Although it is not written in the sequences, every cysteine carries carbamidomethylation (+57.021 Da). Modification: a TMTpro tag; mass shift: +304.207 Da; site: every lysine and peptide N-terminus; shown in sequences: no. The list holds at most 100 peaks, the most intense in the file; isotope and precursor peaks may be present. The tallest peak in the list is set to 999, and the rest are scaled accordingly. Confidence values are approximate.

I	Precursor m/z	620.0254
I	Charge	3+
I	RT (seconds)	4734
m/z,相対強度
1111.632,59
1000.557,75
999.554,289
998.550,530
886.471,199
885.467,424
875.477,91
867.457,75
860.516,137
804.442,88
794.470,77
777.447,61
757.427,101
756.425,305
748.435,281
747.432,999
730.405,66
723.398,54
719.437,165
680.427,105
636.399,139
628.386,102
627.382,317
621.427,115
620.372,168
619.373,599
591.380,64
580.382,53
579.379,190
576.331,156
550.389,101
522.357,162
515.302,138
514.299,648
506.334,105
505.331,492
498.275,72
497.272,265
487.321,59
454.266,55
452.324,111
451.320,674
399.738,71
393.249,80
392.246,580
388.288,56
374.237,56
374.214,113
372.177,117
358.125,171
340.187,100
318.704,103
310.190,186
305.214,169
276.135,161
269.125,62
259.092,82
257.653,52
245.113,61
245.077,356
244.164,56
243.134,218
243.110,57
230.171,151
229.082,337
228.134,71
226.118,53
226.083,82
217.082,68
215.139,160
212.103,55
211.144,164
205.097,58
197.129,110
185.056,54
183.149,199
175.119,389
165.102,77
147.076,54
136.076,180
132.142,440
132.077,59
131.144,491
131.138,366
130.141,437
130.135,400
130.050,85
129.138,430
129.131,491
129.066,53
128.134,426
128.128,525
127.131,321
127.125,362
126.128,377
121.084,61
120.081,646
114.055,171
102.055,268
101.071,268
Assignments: [(175.119, "y1"), (514.299, "y4"), (257.653, "y4²⁺"), (627.382, "y5"), (756.425, "y6"), (885.467, "y7"), (998.550, "y8"), (1111.632, "y9"), (392.246, "b1"), (505.331, "b2"), (747.432, "b4"), (860.516, "b5"), (497.272, "y4-NH3"), (867.457, "y7-H2O"), (487.321, "b2-H2O"), (730.405, "b4-NH3"), (591.380, "a3"), (719.437, "a4"), (183.149, "internal IP-CO"), (211.144, "internal IP"), (215.139, "internal LE-CO"), (228.134, "internal LN"), (243.110, "internal NQ"), (243.134, "internal LE"), (259.092, "internal EE"), (340.187, "internal EIP"), (372.177, "internal LEE"), (101.071, "imm(Q)"), (102.055, "imm(E)"), (305.214, "intact tag"), (126.128, "reporter"), (127.125, "reporter"), (127.131, "reporter"), (128.128, "reporter"), (128.134, "reporter"), (129.131, "reporter"), (129.138, "reporter"), (130.135, "reporter"), (130.141, "reporter"), (131.138, "reporter"), (131.144, "reporter"), (132.142, "reporter"), (393.249, "b1 13C"), (498.275, "y4-NH3 13C"), (506.334, "b2 13C"), (515.302, "y4 13C"), (628.386, "y5 13C"), (748.435, "b4 13C"), (757.427, "y6 13C"), (886.471, "y7 13C"), (999.554, "y8 13C"), (1000.557, "y8 13C2")]
Match: SLNQILEEIPLER
ID confidence: firm
Monoisotopic mass: 1857.0532 Da | Mass error: +0.6 ppm | Explained intensity: 67% | Cleavages seen: 9 of 12 | Protein: DEAD-box ATP-dependent RNA helicase 10 (RH10, Q8GY84) | Location: 184-196 | Organism: Arabidopsis thaliana | Stretches of unproven order: N3-Q4, P10-E12

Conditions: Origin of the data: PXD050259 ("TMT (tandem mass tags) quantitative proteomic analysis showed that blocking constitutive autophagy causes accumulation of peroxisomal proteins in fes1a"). Organism(s): Arabidopsis thaliana. Experimental condition: material: seedlings; medium: MS solid medium. Digestion: trypsin. Mass spectrometer: Q Exactive HF. Fragmentation method: HCD.